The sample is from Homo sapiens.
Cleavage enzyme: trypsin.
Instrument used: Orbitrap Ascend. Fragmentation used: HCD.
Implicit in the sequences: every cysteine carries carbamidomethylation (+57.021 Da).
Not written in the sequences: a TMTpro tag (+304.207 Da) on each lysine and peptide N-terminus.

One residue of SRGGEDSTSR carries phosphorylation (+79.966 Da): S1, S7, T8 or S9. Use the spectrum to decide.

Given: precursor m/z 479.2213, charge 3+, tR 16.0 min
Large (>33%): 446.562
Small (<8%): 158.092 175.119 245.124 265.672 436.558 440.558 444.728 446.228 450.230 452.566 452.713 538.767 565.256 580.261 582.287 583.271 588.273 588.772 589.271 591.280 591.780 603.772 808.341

site: S1 | peptide: S[+79.9663]RGGEDSTSR. There is a fit between y4 at 450.230, y5 at 565.256 and y8 at 808.341 and S1, and none between y4 at 450.230, y5 at 565.256 and y8 at 808.341 and S7. The observation of y4 at 450.230, y5 at 565.256 and y8 at 808.341 is consistent with S1 and inconsistent with T8. The site that agrees with y4 at 450.230, y5 at 565.256 and y8 at 808.341 is S1 and not S9.

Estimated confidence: 99%
Ion assignments: 158.092: y1-NH3, 175.119: y1, 245.124: y2-NH3, 265.672: b2-H3PO4²⁺, 444.728: b6-H3PO4²⁺, 446.562: prec-H3PO4³⁺, 450.230: y4, 538.767: b8-H3PO4²⁺, 565.256: y5, 582.287: b9-H3PO4²⁺, 808.341: y8